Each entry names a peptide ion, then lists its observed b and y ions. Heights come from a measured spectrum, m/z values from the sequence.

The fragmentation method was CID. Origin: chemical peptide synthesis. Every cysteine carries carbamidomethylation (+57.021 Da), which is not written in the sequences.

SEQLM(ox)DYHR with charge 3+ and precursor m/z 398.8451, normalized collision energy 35
175.119 | 1 = y1
217.082 | 22 = b2
238.124 | 8 = y3(2+)
295.638 | 1 = y4(2+)
312.178 | 2 = y2
345.140 | 3 = b3
369.155 | 8 = y5(2+)
425.697 | 29 = y6(2+)
458.225 | 4 = b4
475.241 | 2 = y3
489.727 | 100 = y7(2+)
554.248 | 6 = y8(2+)
590.268 | 2 = y4
720.287 | 2 = b6

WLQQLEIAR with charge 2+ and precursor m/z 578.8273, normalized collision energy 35
175.119 | 4 = y1
246.156 | 16 = y2
300.171 | 22 = b2
301.187 | 4 = y5(2+)
359.240 | 19 = y3
365.216 | 1 = y6(2+)
428.229 | 15 = b3
429.246 | 20 = y7(2+)
485.788 | 3 = y8(2+)
488.283 | 34 = y4
556.288 | 24 = b4
601.367 | 25 = y5
669.372 | 13 = b5
729.425 | 47 = y6
798.414 | 8 = b6
857.484 | 100 = y7
911.499 | 7 = b7
970.568 | 8 = y8
982.536 | 7 = b8

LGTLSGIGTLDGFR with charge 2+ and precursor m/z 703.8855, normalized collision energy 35
272.160 | 4 = b3
322.187 | 2 = y2
379.209 | 17 = y3
385.245 | 3 = b4
439.740 | 2 = y8(2+)
472.277 | 5 = b5
494.236 | 14 = y4
511.767 | 12 = y10(2+)
529.298 | 5 = b6
568.309 | 10 = y11(2+)
607.320 | 13 = y5
618.833 | 8 = y12(2+)
642.382 | 16 = b7
647.344 | 3 = y13(2+)
708.367 | 3 = y6
765.389 | 100 = y7
800.451 | 2 = b9
878.473 | 18 = y8
913.535 | 3 = b10
935.495 | 49 = y9
1022.527 | 46 = y10
1028.562 | 10 = b11
1135.611 | 5 = y11
1232.652 | 3 = b13

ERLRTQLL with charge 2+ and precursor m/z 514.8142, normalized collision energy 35
245.186 | 5 = y2
278.172 | 2 = b4(2+)
286.151 | 5 = b2
328.696 | 4 = b5(2+)
392.725 | 13 = b6(2+)
399.235 | 2 = b3
449.267 | 19 = b7(2+)
450.293 | 100 = y7(2+)
474.292 | 2 = y4
555.336 | 3 = b4
630.393 | 4 = y5
656.384 | 2 = b5
743.477 | 16 = y6